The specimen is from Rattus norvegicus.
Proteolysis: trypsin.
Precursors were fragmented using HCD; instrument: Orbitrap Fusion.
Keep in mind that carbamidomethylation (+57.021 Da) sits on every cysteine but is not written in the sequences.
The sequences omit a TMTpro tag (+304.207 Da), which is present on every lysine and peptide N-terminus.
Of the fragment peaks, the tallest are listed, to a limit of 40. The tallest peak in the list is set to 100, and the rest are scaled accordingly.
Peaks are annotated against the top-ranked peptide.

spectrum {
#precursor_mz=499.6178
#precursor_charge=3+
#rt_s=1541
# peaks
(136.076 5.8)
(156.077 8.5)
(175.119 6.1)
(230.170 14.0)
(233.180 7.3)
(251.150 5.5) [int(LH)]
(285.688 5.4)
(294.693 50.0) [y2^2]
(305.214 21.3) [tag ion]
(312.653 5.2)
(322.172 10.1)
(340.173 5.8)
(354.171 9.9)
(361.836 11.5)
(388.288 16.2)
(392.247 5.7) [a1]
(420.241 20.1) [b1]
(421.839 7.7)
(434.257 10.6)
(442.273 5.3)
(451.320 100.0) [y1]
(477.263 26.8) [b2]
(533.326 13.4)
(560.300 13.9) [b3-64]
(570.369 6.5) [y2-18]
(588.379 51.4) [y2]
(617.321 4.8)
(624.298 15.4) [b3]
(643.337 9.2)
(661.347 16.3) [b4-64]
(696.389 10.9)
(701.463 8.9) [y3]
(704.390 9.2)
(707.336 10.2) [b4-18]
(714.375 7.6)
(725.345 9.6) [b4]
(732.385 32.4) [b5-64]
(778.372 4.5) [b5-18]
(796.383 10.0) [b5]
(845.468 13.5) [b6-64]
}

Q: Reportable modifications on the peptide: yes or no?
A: Yes, it has oxidation on M3.

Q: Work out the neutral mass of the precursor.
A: Subtract 1.00728 from the m/z and multiply the result by 3: 1495.832 Da.

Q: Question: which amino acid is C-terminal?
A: Lysine, i.e. K.

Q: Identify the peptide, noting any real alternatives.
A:
1) DGM[Oxidation]TALHK (99%)

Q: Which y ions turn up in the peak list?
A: y1, y2 and y3.